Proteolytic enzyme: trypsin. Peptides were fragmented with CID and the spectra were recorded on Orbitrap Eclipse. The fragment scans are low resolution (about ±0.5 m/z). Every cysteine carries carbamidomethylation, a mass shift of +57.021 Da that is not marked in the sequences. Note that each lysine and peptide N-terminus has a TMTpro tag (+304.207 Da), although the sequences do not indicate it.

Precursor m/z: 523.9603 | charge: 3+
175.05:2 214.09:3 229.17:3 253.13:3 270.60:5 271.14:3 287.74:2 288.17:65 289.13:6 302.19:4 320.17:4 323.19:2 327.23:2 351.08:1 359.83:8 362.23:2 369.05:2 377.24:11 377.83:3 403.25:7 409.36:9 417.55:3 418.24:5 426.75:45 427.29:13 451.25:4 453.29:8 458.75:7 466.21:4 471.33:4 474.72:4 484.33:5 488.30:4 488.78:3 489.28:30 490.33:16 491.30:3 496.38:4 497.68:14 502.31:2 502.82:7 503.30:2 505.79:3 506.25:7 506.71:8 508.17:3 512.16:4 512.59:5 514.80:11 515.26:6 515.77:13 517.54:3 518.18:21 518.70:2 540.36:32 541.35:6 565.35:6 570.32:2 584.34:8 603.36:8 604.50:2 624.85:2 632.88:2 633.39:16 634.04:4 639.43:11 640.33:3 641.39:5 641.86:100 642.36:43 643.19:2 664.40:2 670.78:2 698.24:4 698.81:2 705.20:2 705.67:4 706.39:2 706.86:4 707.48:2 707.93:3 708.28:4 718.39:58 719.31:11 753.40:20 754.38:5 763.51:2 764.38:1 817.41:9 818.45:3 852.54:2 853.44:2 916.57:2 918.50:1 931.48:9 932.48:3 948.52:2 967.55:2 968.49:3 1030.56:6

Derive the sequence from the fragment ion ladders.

At charge 3+, a precursor m/z of 523.9603 gives a neutral mass of 1568.859 Da.

From a start of water plus a proton (19.018), the y ions read from the C-terminal end:
y1 175.05: +156.03 = R
y2 288.17: +113.12 = L/I
y3 403.25: +115.08 = D
y4 540.36: +137.11 = H
y5 639.43: +99.07 = V
y6 753.40: +113.97 = N
y7 852.54: +99.14 = V
y8 967.55: +115.01 = D
The gap from the last y ion to the whole peptide (MH+) is 602.32, which corresponds to an unresolved gap

b series, reading in from the N-terminus, initial value a proton (1.007):
b1 362.23: +361.22 = G with the terminal +304.21
b3 603.36: +241.13 = possibly L/I + Q (order not shown)
b4 718.39: +115.03 = D
b5 817.41: +99.02 = V
b6 931.48: +114.07 = N
b7 1030.56: +99.08 = V

The steps fix G[241.13 Da]DVNVHDLR, where a mass stands for residues that they leave open. Any L could be I.

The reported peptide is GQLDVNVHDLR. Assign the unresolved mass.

- QL: calculated 241.143, observed 241.13
The peptide's calculated mass is 1568.860 Da.

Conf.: 0.99
Marked peaks: 175.05 (y(1)) | 288.17 (y(2)) | 320.17 (y(5)++) | 362.23 (b(1)) | 377.24 (y(6)++) | 403.25 (y(3)) | 409.36 (b(5)++) | 426.75 (y(7)++) | 484.33 (y(8)++) | 506.71 (b(7)-H2O++) | 515.77 (b(7)++) | 518.18 (prec-H2O+++) | 540.36 (y(4)) | 541.35 (y(4) iso1) | 584.34 (b(8)++) | 603.36 (b(3)) | 604.50 (b(3) iso1) | 639.43 (y(5)) | 640.33 (y(5) iso1) | 641.86 (b(9)++) | 718.39 (b(4)) | 719.31 (b(4) iso1) | 753.40 (y(6)) | 754.38 (y(6) iso1) | 817.41 (b(5)) | 818.45 (b(5) iso1) | 852.54 (y(7)) | 931.48 (b(6)) | 932.48 (b(6) iso1) | 967.55 (y(8)) | 1030.56 (b(7))